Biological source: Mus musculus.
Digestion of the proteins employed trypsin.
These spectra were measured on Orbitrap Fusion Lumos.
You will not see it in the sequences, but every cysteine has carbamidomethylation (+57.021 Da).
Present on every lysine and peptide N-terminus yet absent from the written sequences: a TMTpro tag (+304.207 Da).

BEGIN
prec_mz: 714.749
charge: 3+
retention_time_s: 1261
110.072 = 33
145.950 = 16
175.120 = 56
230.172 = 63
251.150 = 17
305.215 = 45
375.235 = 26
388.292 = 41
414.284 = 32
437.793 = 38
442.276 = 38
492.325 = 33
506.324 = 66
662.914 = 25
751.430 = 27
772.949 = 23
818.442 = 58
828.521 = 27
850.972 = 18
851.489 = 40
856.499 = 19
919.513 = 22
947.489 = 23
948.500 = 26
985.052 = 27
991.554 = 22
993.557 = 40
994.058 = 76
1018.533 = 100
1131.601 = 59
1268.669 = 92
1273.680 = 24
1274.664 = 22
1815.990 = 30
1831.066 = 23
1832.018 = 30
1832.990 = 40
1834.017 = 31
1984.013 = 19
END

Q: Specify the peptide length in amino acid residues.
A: Number of residues: 13.

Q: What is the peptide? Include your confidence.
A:
  HKHIAEVSQEVTR (almost certain)

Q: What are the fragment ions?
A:
y1+ 175.120
y3+ 375.235
y7+ 818.442
y8+ 947.489
y9+ 1018.533
y10+ 1131.601
y11+ 1268.669
y12++ 850.972
b1+ 442.276
b2++ 437.793
b3++ 506.324
b6++ 662.914
a1+ 414.284
internal-HI 251.150
immonium H 110.072
tag ion 305.215
y8+ iso1 948.500

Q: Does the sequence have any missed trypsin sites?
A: The sequence shows 1: after K2.

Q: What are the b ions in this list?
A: b1, b2, b3 and b6.

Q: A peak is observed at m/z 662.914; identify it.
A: The signal at m/z 662.914 is annotated b6++: the first 6 residues (HKHIAE), charge 2+.

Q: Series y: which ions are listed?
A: y1, y3, y7, y8, y9, y10, y11 and y12.